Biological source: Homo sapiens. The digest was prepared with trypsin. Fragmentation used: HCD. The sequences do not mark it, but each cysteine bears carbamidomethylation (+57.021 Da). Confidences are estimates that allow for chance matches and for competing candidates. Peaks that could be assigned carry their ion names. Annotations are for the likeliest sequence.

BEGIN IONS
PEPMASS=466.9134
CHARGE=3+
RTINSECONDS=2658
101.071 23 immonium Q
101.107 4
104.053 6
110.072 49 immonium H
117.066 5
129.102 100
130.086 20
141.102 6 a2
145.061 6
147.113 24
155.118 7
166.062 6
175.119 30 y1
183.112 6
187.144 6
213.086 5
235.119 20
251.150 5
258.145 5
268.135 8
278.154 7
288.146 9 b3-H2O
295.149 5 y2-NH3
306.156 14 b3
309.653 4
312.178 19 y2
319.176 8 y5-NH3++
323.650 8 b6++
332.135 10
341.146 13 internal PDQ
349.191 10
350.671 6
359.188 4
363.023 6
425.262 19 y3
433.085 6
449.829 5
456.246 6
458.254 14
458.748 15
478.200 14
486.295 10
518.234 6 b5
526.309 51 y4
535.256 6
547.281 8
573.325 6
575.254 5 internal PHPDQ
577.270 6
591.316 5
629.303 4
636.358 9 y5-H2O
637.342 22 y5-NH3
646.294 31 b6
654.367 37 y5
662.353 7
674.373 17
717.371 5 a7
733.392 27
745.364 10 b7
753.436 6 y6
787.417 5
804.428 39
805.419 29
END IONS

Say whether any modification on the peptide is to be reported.
No modification to report.

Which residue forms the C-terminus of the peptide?
The residue is arginine (R).

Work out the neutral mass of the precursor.
Subtract 1.00728 from the m/z and multiply the result by 3: 1397.718 Da.

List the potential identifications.
1) APHPDQVQTLHR [0.99]